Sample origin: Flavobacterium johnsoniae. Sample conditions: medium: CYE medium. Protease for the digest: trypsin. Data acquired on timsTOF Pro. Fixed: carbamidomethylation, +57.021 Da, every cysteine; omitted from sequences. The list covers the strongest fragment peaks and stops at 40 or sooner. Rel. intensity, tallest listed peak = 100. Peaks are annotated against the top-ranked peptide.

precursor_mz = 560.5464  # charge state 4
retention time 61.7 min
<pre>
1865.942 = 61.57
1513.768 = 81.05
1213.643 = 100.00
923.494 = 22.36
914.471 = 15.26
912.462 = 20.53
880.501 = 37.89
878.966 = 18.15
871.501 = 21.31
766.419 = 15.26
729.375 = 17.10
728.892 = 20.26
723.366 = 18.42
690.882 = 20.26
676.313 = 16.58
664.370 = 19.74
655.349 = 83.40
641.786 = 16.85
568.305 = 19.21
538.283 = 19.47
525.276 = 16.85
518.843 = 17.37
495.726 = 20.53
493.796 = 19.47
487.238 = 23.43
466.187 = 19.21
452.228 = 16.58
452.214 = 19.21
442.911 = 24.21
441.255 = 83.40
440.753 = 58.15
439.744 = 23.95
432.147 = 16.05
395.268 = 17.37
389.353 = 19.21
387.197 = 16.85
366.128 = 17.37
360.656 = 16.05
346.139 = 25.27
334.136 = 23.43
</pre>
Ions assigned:
y5: 655.35
y7 +PK: 880.50
y7^2: 440.75
y10 +FAD: 1213.64
y11^3 +I: 442.91
y9-17^2: 525.28
y17-18: 1865.94
b8-18: 766.42
Sequence: LIEQGSVGEIFADPKHELTR
P(correct): 60%
Neutral mass: 2238.156 Da